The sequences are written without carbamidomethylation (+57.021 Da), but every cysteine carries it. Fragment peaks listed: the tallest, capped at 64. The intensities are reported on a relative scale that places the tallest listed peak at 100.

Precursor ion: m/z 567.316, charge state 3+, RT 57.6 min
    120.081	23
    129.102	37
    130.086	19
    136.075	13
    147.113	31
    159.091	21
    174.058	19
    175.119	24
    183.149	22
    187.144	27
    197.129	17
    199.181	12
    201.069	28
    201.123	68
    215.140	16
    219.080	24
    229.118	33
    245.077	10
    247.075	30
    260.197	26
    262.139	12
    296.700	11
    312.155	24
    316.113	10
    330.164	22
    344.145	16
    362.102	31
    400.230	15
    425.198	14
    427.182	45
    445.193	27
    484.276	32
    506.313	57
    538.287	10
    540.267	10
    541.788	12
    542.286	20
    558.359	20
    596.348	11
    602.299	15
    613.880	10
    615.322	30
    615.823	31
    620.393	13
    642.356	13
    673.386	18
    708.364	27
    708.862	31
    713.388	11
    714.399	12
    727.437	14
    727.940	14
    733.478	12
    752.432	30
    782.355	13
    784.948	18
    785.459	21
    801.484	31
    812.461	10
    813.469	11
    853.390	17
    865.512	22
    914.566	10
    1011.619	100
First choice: MDDITLPIKDQGIIK
Confidence: 0.99
Bond coverage: 11 of 14
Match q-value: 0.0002
Species: Mycobacterium tuberculosis
Order not shown by the fragments: I4-L6, Q11-G12
Fragment assignments:
    120.081	23 "none"
    129.102	37 "y(1)-H2O+"
    130.086	19 "y(1)-NH3+"
    136.075	13 "none"
    147.113	31 "y(1)+"
    159.091	21 "none"
    174.058	19 "none"
    175.119	24 "none"
    183.149	22 "none"
    187.144	27 "y(3)++"
    197.129	17 "none"
    199.181	12 "none"
    201.069	28 "none"
    201.123	68 "none"
    215.140	16 "none"
    219.080	24 "a(2)+"
    229.118	33 "none"
    245.077	10 "none"
    247.075	30 "b(2)+"
    260.197	26 "y(2)+"
    262.139	12 "none"
    296.700	11 "none"
    312.155	24 "int. DIT-H2O"
    316.113	10 "none"
    330.164	22 "int. DIT"
    344.145	16 "int. DDI"
    362.102	31 "b(3)+"
    400.230	15 "none"
    425.198	14 "none"
    427.182	45 "none"
    445.193	27 "int. DDIT"
    484.276	32 "none"
    506.313	57 "y(9)++"
    538.287	10 "none"
    540.267	10 "none"
    541.788	12 "none"
    542.286	20 "none"
    558.359	20 "y(5)+"
    596.348	11 "none"
    602.299	15 "none"
    613.880	10 "none"
    615.322	30 "none"
    615.823	31 "none"
    620.393	13 "none"
    642.356	13 "none"
    673.386	18 "y(6)+"
    708.364	27 "none"
    708.862	31 "none"
    713.388	11 "none"
    714.399	12 "none"
    727.437	14 "y(13)++"
    727.940	14 "y(13)++ M+1"
    733.478	12 "none"
    752.432	30 "none"
    782.355	13 "none"
    784.948	18 "y(14)++"
    785.459	21 "y(14)++ M+1"
    801.484	31 "y(7)+"
    812.461	10 "none"
    813.469	11 "none"
    853.390	17 "none"
    865.512	22 "none"
    914.566	10 "y(8)+"
    1011.619	100 "y(9)+"

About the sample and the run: The sample is from Mycobacterium tuberculosis TBR27. Recorded for this sample: material: inner membrane domain fraction; medium: Middlebrook 7H9 with OADC. enzyme=trypsin. Instrument used: Q Exactive.